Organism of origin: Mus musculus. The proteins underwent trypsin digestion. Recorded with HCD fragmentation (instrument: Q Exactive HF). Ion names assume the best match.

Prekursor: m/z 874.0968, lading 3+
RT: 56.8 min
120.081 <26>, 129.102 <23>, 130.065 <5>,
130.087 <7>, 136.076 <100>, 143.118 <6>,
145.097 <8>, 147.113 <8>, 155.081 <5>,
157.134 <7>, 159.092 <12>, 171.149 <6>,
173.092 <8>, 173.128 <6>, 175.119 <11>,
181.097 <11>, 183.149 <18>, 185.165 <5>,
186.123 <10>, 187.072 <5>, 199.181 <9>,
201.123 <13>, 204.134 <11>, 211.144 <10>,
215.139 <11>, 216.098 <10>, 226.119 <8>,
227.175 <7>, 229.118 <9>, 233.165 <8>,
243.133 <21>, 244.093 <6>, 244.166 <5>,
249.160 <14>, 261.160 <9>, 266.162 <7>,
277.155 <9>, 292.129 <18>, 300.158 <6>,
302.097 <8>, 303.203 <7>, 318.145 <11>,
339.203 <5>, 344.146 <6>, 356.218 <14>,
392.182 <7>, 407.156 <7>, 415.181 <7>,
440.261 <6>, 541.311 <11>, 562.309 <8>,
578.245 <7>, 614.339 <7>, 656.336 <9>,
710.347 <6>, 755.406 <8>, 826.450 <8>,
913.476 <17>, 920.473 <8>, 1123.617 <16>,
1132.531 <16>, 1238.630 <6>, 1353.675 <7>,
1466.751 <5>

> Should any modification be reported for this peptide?
Nope.

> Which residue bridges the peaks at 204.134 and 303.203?
A gap of 99.069 fits valine (V), residue mass 99.068.

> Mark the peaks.
y(1) +K (147.113) | y(2) +G (204.134) | y(3) +V (303.203) | y(4) +H (440.261) | y(5) +T (541.311) | y(6) +D (656.336) | y(7) +V (755.406) | y(8) +A (826.450) | y(9) +S (913.476) | y(11) +PL (1123.617) | y(11)++ (562.309) | y(12) +D (1238.630) | y(13) +D (1353.675) | y(14) +L (1466.751) | b(2) +AT (173.092) | y(1)-H2O (129.102) | y(1)-NH3 (130.087) | y(2)-H2O (186.123) | b(2)-H2O (155.081) | b(3)-H2O (318.145) | a(2) (145.097) | internal-ADI (300.158) | internal-DAD (302.097) | internal-LDD (344.146) | internal-DIY (392.182) | internal-YQD (407.156) | internal-DADI (415.181) | immonium Y (136.076)

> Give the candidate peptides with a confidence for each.
ATYQDADIYILDDPLSAVDTHVGK (very high, 99%)

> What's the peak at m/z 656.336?
The signal at m/z 656.336 corresponds to y(6), namely the last 6 residues (DTHVGK), charge 1+.

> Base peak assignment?
The peak at m/z 136.076 comes from immonium Y, that is, the immonium ion of tyrosine.

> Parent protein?
ATP-binding cassette sub-family C member 2 (Abcc2, Q8VI47), residues 772 to 795; the same sequence is also encoded elsewhere (other genes: 1).